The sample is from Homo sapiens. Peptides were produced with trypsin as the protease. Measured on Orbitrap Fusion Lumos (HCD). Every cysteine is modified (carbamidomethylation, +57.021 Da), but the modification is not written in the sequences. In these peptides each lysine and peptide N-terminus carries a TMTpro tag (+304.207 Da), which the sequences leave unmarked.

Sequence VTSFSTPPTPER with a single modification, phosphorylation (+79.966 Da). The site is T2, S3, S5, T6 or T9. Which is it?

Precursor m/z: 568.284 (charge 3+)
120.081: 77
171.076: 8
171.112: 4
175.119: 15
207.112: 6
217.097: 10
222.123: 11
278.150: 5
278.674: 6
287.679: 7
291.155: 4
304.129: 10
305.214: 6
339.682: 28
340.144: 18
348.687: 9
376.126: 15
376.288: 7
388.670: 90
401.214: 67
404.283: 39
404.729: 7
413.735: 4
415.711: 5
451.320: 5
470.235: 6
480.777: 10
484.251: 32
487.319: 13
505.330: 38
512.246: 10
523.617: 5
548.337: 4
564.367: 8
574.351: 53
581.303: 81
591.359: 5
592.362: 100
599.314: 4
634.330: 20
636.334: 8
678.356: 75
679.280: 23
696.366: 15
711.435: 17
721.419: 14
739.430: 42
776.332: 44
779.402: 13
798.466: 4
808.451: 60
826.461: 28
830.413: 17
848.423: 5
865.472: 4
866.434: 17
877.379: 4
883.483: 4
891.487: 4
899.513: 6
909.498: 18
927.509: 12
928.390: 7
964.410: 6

The fragment evidence, y6²⁺ at 388.670, y5 at 679.280 and y6 at 776.332, agrees with T9 but not with T6. Putting the modification on T9 matches y6²⁺ at 388.670, y6 at 776.332 and b5 at 826.461; putting it on S5 does not. Ion(s) y6²⁺ at 388.670, b3 at 592.362 and y6 at 776.332: match for T9, no match for S3. Site: T9. Peptide: VTSFSTPPT(ph)PER.

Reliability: 0.99
Assignments: 175.119 -> y1 | 401.214 -> y3 | 679.280 -> y5 | 340.144 -> y5²⁺ | 776.332 -> y6 | 388.670 -> y6²⁺ | 877.379 -> y7 | 964.410 -> y8 | 404.283 -> b1 | 505.330 -> b2 | 592.362 -> b3 | 739.430 -> b4 | 826.461 -> b5 | 927.509 -> b6 | 484.251 -> y4-H3PO4 | 581.303 -> y5-H3PO4 | 291.155 -> y5-H3PO4²⁺ | 678.356 -> y6-H3PO4 | 339.682 -> y6-H3PO4²⁺ | 779.402 -> y7-H3PO4 | 866.434 -> y8-H3PO4 | 487.319 -> b2-H2O | 574.351 -> b3-H2O | 721.419 -> b4-H2O | 808.451 -> b5-H2O | 909.498 -> b6-H2O | 376.288 -> a1 | 564.367 -> a3 | 711.435 -> a4 | 798.466 -> a5 | 899.513 -> a6 | 376.126 -> PPT(ph) internal | 120.081 -> immonium F | 305.214 -> whole tag